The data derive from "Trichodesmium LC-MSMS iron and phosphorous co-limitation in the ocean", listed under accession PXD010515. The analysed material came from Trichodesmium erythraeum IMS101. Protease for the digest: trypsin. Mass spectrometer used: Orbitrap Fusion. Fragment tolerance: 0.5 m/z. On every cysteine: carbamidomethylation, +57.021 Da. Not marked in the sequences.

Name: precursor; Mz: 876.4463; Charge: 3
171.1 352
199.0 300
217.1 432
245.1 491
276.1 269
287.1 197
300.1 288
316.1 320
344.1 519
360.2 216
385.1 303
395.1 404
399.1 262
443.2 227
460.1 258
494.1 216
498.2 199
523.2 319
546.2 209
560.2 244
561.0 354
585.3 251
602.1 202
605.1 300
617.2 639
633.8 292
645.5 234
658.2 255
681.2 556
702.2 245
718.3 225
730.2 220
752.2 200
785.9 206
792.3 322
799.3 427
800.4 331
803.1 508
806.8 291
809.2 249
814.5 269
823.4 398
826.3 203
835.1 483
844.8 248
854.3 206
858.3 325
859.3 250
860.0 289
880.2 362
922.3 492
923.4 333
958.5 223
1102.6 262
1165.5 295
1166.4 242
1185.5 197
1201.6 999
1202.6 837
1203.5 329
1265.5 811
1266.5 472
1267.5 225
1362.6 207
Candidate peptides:
  VVGELFGSGQM[+15.9949]QLPFVLQSAQTM[+15.9949]K	secure
PTMs: oxidation on M11 and oxidation on M23
Elemental formula: C116H187N29O36S2
Calculated mass: 2626.3135 Da
Mass error: +1.4 ppm
Matched intensity: 28%
Cleavages seen: 11 of 23
Species: Trichodesmium erythraeum
Neutral mass: 2626.317 Da
Residues the ladder does not order: G3-E4, F6-G7, S8-L13, F15-V16, S19-A20, T22-K24
Peak identities: 171.1 a2+, 199.0 b2+, 276.1 y2-H2O+, 385.1 b4+, 395.1 y3+, 498.2 b5+, 523.2 y4+, 681.2 y6+, 702.2 b7+, 730.2 b14++, 792.3 y7-NH3+, 809.2 y7+, 922.3 y8+, 923.4 y8+ M+1, 1265.5 y11+, 1266.5 y11+ M+1, 1362.6 b13+